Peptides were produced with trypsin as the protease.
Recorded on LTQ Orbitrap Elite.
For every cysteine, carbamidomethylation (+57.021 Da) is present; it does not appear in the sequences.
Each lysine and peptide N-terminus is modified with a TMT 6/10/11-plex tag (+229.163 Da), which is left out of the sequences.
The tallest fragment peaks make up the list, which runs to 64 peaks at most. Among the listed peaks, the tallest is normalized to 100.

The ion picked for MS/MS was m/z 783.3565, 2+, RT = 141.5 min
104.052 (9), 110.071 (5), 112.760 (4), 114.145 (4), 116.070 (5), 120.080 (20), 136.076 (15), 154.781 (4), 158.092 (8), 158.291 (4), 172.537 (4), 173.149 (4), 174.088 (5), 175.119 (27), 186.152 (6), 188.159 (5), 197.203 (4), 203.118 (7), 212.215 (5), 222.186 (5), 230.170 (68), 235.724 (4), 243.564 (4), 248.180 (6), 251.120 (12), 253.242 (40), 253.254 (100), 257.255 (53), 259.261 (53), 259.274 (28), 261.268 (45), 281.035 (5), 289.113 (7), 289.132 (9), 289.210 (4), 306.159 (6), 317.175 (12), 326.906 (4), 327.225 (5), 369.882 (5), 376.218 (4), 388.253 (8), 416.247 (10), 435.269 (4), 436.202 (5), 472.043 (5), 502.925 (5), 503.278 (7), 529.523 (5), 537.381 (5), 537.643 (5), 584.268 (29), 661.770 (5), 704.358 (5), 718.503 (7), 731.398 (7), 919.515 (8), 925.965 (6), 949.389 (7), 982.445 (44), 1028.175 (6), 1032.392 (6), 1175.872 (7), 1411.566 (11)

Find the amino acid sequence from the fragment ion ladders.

For the precursor at m/z 783.3565 in charge state 2+, the neutral mass is 1564.698 Da.

Starting from water plus a proton (19.018), the y series reads from the C-terminus:
y1 175.119: +156.101 = R
y2 306.159: +131.040 = M
y4 584.268: +278.109 = a gap that could be D + Y, or F + M
y? 949.389: +365.121 = an unread stretch
From the last y ion up to MH+: 616.32 = an unread stretch

b-ion ladder, read starting at the N-terminus, from a single proton (1.007):
b1 416.247: +415.240 = W with the terminal +229.16
b2 503.278: +87.031 = S
b4 704.358: +201.080 = a gap that could be N + S
b6 982.445: +278.087 = a gap that could be D + Y, or M + M(+15.99)

The complement of y 949.389 lies 114.05 from b 503.278: N
The complement of y 949.389 lies 87.03 from b 704.358: S

Putting the steps together: WSNS<278.087><278.109>MR. This is not a full sequence.

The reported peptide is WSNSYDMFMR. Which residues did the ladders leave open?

The gap of 278.087 is YD, calculated 278.090.
The gap of 278.109 is MF, calculated 278.109.
The peptide's calculated mass is 1564.701 Da.

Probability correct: 99%
Annotated peaks: 230.170 intact tag | 982.445 b6 | 584.268 y4 | 175.119 y1 | 120.080 immonium F | 136.076 immonium Y | 416.247 b1 | 104.052 immonium M | 289.132 y2-NH3 | 158.092 y1-NH3 | 388.253 a1 | 503.278 b2 | 949.389 y7 | 289.113 internal SNS | 306.159 y2 | 436.202 y3-NH3 | 704.358 b4